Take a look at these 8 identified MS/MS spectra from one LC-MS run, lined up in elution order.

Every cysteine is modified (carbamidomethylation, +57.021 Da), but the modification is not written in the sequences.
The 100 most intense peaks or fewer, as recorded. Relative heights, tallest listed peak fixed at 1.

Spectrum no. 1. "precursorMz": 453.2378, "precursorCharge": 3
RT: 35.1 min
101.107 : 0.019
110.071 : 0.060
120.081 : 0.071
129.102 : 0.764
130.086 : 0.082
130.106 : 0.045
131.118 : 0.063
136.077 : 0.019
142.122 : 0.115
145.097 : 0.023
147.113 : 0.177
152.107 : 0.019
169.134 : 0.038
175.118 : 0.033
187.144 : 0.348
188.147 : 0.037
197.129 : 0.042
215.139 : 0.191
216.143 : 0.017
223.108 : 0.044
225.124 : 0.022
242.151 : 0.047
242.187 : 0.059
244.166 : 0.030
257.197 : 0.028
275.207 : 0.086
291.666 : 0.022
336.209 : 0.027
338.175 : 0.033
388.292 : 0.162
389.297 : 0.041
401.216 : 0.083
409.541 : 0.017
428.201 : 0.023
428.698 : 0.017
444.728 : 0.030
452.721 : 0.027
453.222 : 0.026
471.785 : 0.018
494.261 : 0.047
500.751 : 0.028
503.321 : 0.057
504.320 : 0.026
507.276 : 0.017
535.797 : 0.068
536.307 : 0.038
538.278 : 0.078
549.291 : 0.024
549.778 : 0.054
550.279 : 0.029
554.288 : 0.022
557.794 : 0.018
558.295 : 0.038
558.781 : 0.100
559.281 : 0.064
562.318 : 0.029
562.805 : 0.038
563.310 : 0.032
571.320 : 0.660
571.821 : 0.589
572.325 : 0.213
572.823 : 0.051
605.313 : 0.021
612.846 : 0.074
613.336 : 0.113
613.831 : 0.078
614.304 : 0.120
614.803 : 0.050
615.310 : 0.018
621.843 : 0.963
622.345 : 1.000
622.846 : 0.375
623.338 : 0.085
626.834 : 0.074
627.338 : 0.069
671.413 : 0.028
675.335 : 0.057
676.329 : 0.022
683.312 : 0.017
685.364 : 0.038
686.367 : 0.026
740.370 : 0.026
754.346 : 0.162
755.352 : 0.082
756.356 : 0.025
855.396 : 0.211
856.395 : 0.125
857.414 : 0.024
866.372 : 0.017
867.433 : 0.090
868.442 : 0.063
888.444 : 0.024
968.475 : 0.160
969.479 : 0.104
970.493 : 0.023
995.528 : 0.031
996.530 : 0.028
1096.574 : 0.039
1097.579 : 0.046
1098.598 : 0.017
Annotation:
- y1, 175.118
- y3, 401.216
- y4, 538.278
- y5, 675.335
- y5^2, 338.175
- y7, 888.444
- y7^2, 444.728
- y8^2, 494.261
- y9^2, 558.781
- b2, 242.151
- y9-H2O^2, 549.778
- y10-NH3^2, 614.304
- b2-NH3, 225.124
- H immonium, 110.071
- y9-H2O^2 M+1, 550.279
- y9^2 M+1, 559.281
- y10-NH3^2 M+1, 614.803
Likeliest peptide: LQEVNVHHPER
Confidence in the match: 0.90

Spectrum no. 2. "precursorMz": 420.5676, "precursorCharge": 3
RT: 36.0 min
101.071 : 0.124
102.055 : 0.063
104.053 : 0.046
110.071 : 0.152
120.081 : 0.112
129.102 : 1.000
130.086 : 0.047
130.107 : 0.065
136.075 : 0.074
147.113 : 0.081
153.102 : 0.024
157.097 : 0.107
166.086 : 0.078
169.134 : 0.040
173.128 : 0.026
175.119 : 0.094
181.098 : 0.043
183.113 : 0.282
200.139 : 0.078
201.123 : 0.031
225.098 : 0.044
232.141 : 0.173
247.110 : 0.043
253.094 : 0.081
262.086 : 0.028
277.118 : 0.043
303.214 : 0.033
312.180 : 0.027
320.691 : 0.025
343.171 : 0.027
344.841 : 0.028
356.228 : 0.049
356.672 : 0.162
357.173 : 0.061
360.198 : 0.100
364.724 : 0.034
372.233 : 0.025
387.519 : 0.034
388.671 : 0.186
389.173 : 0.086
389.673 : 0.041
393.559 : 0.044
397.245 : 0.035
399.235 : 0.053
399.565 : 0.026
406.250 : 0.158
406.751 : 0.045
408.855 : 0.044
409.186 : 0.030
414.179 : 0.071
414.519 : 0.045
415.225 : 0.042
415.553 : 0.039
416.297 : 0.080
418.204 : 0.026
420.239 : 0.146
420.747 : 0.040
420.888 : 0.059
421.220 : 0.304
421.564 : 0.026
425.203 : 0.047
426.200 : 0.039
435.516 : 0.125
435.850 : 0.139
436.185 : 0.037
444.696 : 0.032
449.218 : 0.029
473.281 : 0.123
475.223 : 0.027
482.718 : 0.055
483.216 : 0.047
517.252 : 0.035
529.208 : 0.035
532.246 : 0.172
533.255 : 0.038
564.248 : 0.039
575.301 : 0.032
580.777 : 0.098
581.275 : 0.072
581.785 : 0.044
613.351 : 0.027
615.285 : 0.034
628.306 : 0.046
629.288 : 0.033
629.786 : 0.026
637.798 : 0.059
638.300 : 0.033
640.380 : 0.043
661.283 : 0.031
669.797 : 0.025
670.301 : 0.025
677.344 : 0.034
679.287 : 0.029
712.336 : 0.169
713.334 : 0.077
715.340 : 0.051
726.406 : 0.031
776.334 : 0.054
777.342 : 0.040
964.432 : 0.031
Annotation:
- y1, 175.119
- y2, 232.141
- y3, 360.198
- y4, 473.281
- y6, 677.344
- b6, 640.380
- b6^2, 320.691
- y3-NH3, 343.171
- b6-NH3^2, 312.180
- precursor-CH4SO^3, 399.235
- Q immonium, 101.071
- M immonium, 104.053
- precursor-CH4SO^3 M+1, 399.565
Likeliest peptide: KLVNQGM[Oxidation]IQGR
Confidence in the match: 0.90

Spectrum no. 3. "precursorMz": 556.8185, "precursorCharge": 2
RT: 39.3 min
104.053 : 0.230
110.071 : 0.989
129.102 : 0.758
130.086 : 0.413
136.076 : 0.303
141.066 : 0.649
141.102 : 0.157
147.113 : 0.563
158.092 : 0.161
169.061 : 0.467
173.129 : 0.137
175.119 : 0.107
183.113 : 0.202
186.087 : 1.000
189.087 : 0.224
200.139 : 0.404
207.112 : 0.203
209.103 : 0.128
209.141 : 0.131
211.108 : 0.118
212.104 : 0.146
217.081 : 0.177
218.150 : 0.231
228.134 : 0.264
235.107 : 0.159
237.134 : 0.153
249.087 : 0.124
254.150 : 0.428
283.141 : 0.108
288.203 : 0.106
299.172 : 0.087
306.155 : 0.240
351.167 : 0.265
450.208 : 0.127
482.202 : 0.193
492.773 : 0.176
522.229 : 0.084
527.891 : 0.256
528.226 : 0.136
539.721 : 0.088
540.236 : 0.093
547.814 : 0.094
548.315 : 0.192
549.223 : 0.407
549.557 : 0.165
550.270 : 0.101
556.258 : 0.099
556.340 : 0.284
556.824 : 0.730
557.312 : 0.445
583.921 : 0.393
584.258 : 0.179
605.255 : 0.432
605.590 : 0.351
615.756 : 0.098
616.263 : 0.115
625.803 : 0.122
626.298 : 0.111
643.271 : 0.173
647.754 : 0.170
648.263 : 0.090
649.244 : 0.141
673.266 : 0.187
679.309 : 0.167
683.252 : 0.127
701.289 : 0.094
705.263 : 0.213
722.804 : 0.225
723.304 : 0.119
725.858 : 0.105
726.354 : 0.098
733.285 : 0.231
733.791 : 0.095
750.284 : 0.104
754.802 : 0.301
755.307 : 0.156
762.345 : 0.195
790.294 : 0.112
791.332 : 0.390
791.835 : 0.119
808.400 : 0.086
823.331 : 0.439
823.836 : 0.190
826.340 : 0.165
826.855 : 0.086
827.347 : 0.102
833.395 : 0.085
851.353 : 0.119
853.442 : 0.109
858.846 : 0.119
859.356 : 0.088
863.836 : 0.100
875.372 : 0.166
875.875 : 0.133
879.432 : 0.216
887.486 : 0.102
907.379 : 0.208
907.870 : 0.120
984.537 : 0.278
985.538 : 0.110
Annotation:
- y1, 147.113
- y8, 887.486
- y9, 984.537
- y9^2, 492.773
- b8, 853.442
- y1-H2O, 129.102
- y1-NH3, 130.086
- precursor-H2O^2, 547.814
- precursor^2, 556.824
- y9 M+1, 985.538
Likeliest peptide: KPEIAEANIK
Confidence in the match: 0.90
Likely also present: ANINPAHVDSEDHM[Oxidation]ESNMAK (4+), giving b2 186.087, y2 218.150, b3 299.172, y5 550.270, y6 679.309, y7 826.340

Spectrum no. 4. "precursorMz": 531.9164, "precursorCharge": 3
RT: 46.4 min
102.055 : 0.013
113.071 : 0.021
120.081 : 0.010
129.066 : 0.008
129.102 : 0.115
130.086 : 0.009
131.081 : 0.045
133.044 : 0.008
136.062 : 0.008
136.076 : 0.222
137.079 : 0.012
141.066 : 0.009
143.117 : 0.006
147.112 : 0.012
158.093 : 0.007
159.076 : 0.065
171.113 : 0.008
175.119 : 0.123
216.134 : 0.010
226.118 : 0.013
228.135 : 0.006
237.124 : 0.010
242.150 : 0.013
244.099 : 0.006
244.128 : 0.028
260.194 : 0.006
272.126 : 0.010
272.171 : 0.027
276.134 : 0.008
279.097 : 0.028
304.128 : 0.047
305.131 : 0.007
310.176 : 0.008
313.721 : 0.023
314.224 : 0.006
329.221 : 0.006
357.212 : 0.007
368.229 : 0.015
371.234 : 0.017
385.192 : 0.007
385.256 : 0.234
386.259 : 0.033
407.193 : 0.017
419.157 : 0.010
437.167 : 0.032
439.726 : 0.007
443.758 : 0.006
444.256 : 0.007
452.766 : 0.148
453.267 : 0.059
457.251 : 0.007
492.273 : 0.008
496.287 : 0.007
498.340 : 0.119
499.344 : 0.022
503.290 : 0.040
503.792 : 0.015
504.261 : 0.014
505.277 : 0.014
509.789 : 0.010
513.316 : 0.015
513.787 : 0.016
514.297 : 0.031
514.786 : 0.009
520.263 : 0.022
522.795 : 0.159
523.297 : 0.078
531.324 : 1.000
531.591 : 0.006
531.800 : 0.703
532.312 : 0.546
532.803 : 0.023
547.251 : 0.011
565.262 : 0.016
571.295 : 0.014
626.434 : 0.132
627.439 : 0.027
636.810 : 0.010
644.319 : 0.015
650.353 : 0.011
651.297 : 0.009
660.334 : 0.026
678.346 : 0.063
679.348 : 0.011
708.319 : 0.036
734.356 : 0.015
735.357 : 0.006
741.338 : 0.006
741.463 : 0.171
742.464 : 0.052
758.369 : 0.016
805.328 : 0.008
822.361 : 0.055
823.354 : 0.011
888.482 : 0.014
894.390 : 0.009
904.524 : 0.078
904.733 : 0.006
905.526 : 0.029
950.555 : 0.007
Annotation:
- y1, 147.112
- y2, 310.176
- y3, 457.251
- y4, 571.295
- y5, 734.356
- y6, 894.390
- b2, 216.134
- b3, 329.221
- y1-H2O, 129.102
- y1-NH3, 130.086
- E immonium, 102.055
- F immonium, 120.081
- C(cam) immonium, 133.044
- Y immonium, 136.076
- Y immonium M+1, 137.079
- y5 M+1, 735.357
Likeliest peptide: SKIQNECYNFYK
Confidence in the match: 0.90
Likely also present: GTYDKIPIR (2+), giving b2 159.076, y1 175.119, y3 385.256, b4 437.167, y4 498.340, b5 565.262, b6 678.346, y6 741.463

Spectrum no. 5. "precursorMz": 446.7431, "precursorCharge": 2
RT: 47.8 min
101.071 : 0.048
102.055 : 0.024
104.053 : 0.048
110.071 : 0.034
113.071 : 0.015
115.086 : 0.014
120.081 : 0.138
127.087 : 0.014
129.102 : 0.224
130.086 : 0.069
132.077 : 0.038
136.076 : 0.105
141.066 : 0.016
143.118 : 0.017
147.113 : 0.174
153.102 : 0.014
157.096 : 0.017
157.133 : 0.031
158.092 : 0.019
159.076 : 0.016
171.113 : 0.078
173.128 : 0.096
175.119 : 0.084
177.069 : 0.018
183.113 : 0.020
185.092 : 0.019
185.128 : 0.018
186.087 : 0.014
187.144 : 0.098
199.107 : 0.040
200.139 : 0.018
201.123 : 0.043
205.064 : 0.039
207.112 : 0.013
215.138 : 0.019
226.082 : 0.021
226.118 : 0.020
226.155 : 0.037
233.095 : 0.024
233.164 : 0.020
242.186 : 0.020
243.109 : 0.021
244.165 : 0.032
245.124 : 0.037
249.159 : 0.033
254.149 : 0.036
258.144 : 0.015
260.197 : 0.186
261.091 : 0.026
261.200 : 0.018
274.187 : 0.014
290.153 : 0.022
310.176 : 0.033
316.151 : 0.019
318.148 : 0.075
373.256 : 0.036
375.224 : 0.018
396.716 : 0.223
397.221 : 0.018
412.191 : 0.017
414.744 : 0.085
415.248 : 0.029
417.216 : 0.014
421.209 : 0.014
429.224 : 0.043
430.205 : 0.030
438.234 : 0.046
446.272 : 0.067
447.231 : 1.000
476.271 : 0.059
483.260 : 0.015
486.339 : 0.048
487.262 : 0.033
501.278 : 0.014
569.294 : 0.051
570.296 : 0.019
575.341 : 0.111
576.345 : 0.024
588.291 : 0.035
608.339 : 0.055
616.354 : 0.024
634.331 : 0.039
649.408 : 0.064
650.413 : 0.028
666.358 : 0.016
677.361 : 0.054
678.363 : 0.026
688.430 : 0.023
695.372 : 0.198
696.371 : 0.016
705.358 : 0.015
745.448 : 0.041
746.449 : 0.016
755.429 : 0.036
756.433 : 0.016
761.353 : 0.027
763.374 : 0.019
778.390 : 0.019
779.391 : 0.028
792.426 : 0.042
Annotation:
- y1, 147.113
- y2, 260.197
- y3, 375.224
- y4, 476.271
- y5, 575.341
- y6, 688.430
- y7, 745.448
- b2, 205.064
- b3, 318.148
- b4, 417.216
- y1-H2O, 129.102
- y1-NH3, 130.086
- y2-H2O, 242.186
- b2-CH4SO, 141.066
- b3-CH4SO, 254.149
- b6-CH4SO, 569.294
- a2, 177.069
- a3, 290.153
- precursor-CH4SO^2, 414.744
- precursor-NH3^2, 438.234
- int VTD, 316.151
- M immonium, 104.053
- y2 M+1, 261.200
- precursor-CH4SO^2 M+1, 415.248
- b6-CH4SO M+1, 570.296
- y5 M+1, 576.345
- y7 M+1, 746.449
Likeliest peptide: M[Oxidation]GIVTDIK
Confidence in the match: 0.99

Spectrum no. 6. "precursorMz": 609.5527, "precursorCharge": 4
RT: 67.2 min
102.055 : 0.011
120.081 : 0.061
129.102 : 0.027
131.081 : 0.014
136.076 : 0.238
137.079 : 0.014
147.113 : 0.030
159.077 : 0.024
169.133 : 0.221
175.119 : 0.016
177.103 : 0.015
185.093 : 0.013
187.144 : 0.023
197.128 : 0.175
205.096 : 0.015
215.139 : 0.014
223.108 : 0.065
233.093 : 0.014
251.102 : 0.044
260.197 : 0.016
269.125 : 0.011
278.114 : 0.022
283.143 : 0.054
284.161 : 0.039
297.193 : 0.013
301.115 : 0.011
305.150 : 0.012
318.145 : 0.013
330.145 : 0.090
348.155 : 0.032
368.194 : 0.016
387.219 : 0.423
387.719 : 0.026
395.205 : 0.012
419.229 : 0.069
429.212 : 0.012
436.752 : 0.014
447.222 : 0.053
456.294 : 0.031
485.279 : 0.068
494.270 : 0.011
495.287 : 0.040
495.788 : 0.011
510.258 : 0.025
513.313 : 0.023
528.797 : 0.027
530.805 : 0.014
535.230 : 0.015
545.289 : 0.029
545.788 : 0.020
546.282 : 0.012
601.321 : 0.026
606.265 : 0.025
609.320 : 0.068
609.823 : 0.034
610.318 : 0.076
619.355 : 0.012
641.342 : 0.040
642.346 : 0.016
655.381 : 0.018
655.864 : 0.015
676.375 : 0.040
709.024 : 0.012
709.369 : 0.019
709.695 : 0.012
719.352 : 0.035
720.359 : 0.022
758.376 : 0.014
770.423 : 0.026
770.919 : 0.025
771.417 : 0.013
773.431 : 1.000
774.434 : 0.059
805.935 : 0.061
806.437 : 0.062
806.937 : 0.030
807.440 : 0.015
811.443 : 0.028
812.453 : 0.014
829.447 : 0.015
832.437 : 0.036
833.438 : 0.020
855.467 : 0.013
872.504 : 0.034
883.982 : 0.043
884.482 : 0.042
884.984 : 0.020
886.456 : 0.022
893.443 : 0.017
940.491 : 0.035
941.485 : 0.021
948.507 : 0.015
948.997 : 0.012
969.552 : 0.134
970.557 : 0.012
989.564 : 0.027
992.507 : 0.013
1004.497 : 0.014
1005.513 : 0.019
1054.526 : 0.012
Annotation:
- y1, 147.113
- y2, 260.197
- y11^2, 655.381
- y13^2, 770.423
- y14^2, 805.935
- y15^2, 855.467
- y16^2, 883.982
- y17^2, 948.507
- y18^2, 1005.513
- y19^3, 709.024
- y1-H2O, 129.102
- y7-NH3^2, 395.205
- y19-NH3^2, 1054.526
- a2, 283.143
- E immonium, 102.055
- F immonium, 120.081
- Y immonium, 136.076
- Y immonium M+1, 137.079
- y13^2 M+1, 770.919
- y13^2 M+2, 771.417
- y14^2 M+1, 806.437
- y14^2 M+2, 806.937
- y14^2 M+3, 807.440
- y16^2 M+1, 884.482
- y16^2 M+2, 884.984
Likeliest peptide: YFDNEGVATEHRPIFENGVLK
Confidence in the match: 0.99
Likely also present: YSPVPGYPALR (2+), giving y1 175.119, b2 251.102, b3 348.155, b4 447.222, y4 456.294, y5 619.355, y6 676.375, y7 773.431, y8 872.504, y9 969.552

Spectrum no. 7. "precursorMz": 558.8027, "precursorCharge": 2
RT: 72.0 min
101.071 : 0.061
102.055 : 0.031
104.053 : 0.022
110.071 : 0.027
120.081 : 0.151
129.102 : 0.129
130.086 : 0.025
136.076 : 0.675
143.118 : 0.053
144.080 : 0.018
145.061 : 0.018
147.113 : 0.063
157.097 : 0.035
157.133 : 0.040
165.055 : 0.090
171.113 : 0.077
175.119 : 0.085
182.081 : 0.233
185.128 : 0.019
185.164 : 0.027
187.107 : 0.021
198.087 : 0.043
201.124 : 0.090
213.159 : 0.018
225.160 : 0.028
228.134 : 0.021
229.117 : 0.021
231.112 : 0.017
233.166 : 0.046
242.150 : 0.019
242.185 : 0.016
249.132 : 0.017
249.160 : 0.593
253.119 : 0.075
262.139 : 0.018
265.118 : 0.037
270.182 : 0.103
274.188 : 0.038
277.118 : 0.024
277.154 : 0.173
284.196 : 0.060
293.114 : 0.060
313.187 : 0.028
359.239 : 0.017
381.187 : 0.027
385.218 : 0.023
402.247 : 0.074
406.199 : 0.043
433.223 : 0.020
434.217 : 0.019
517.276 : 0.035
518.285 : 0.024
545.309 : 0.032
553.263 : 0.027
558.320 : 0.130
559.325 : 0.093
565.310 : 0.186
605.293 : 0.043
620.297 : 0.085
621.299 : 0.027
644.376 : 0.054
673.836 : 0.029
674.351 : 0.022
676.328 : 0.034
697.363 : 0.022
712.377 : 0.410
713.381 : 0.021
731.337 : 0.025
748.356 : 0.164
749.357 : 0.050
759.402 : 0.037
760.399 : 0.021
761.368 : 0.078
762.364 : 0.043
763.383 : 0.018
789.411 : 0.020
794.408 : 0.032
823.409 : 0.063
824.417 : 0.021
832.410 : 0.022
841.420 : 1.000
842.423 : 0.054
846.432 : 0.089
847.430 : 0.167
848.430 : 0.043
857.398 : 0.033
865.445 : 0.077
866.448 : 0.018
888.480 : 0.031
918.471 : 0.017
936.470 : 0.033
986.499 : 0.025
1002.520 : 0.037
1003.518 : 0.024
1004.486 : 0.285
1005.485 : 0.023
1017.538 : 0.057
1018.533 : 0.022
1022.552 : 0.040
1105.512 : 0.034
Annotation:
- y1, 175.119
- y3, 434.217
- y4, 620.297
- y5, 748.356
- y6, 847.430
- y8, 1017.538
- b2, 157.097
- b3, 270.182
- y5-NH3, 731.337
- a2, 129.102
- a3, 242.185
- Q immonium, 101.071
- M immonium, 104.053
- y4 M+1, 621.299
- y5 M+1, 749.357
- y6 M+1, 848.430
- y8 M+1, 1018.533
Likeliest peptide: VGLVQWQMR
Confidence in the match: 0.90
Likely also present: LGVSDVADAIR (2+), giving b2 171.113, y3 359.239, y6 644.376, y7 759.402, y8 846.432, y10 1002.520

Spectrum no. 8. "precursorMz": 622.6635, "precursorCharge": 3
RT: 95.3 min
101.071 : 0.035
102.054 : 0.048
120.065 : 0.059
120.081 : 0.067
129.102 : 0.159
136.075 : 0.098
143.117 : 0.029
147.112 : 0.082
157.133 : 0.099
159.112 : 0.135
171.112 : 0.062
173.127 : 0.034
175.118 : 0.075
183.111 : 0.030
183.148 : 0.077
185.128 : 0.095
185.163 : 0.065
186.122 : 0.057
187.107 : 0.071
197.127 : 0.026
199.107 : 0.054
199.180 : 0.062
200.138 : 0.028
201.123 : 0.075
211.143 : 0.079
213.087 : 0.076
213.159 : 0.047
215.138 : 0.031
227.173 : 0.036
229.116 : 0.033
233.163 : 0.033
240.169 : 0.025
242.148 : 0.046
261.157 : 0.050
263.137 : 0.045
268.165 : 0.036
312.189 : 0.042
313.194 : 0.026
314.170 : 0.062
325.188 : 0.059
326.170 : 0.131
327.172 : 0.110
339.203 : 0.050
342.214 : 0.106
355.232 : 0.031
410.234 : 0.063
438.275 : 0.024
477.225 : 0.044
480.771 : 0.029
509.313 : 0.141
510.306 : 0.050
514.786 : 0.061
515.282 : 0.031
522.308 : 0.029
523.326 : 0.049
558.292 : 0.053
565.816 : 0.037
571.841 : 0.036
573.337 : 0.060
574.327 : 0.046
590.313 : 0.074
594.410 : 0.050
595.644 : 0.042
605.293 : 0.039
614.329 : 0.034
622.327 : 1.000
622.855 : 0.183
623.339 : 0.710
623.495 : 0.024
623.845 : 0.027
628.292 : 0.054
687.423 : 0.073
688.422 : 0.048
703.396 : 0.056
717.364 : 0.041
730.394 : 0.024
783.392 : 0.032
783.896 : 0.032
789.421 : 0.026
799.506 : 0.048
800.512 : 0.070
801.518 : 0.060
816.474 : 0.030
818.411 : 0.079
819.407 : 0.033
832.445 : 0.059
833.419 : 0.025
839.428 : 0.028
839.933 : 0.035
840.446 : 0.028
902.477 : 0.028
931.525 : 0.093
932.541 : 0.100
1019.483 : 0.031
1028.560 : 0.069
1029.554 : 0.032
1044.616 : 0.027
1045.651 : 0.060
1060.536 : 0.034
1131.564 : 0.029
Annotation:
- y1, 147.112
- y3, 261.157
- y5, 477.225
- y6, 590.313
- y7, 703.396
- y8, 816.474
- y10, 1028.560
- y10^2, 514.786
- b2, 185.128
- b3, 314.170
- b6, 628.292
- y1-H2O, 129.102
- y2-H2O, 186.122
- y2-NH3, 187.107
- a2, 157.133
- E immonium, 102.054
Likeliest peptide: AIEENAPLPDLLITDGGK
Confidence in the match: 0.90

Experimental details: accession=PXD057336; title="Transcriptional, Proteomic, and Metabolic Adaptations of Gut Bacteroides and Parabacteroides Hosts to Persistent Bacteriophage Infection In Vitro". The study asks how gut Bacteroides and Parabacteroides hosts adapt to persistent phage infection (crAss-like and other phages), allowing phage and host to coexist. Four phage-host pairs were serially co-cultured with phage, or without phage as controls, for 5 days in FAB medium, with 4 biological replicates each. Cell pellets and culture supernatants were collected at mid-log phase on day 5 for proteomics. Digest: trypsin. Tandem mass spectra were obtained on Orbitrap Exploris 480 by means of HCD fragmentation.